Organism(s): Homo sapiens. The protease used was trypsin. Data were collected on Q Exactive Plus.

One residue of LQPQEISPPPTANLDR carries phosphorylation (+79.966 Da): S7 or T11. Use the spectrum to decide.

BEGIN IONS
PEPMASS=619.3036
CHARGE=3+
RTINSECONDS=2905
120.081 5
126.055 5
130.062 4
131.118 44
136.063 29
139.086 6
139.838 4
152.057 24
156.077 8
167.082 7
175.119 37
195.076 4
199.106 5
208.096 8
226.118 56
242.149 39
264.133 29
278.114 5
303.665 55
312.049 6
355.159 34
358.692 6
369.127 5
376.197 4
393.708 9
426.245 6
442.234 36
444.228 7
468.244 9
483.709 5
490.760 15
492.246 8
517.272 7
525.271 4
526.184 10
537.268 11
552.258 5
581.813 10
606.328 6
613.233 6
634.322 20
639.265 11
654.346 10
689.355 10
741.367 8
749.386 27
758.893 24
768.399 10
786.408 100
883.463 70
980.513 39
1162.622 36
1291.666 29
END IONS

Putting the modification on S7 matches y7 at 786.408, y8 at 883.463 and y9 at 980.513; putting it on T11 does not. So it is S7: LQPQEIS(+79.97)PPPTANLDR.

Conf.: 99%
Identified fragments: y1 at 175.119, PT internal at 199.106, QP internal at 226.118, b2 at 242.149, PQE internal at 355.159, y7 2+ at 393.708, y8 2+ at 442.234, PQEI internal at 468.244, y9 2+ at 490.760, y4 at 517.272, y10-H3PO4 2+ at 525.271, y11-H3PO4 2+ at 581.813, y6 at 689.355, y14-H3PO4 2+ at 758.893, y7-H2O at 768.399, y7 at 786.408, y8 at 883.463, y9 at 980.513, y11-H3PO4 at 1162.622, y12-H3PO4 at 1291.666